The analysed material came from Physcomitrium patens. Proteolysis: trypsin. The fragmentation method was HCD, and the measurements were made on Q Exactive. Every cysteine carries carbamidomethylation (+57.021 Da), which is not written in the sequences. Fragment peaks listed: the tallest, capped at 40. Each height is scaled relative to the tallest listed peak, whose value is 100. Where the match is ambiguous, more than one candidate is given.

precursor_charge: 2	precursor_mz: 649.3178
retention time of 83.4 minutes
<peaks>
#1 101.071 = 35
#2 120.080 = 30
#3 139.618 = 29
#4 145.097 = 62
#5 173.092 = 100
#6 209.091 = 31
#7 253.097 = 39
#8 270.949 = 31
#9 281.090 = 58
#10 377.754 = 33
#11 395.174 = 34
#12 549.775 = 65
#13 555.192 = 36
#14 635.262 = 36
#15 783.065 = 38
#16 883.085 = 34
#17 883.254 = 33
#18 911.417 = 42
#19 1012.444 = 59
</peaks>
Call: TAITYIDNSDGK, 90%
Modifications: none
Molecular formula: C55H88N14O22
Calculated mass: 1296.6198 Da
Error: +1.0 ppm
Intensity explained: 36%
Protein match: Plasma membrane ATPase (LOC112290448, A0A2K1JL92)
Protein's organism: Physcomitrium patens
Residues the ladder does not order: T1-A2, Y5-I6, D7-K12
Ion assignments:
<peaks>
#1 101.071 = 35 none
#2 120.080 = 30 none
#3 139.618 = 29 none
#4 145.097 = 62 a2
#5 173.092 = 100 b2
#6 209.091 = 31 none
#7 253.097 = 39 none
#8 270.949 = 31 none
#9 281.090 = 58 none
#10 377.754 = 33 none
#11 395.174 = 34 none
#12 549.775 = 65 none
#13 555.192 = 36 none
#14 635.262 = 36 y6
#15 783.065 = 38 none
#16 883.085 = 34 none
#17 883.254 = 33 none
#18 911.417 = 42 y8
#19 1012.444 = 59 y9
</peaks>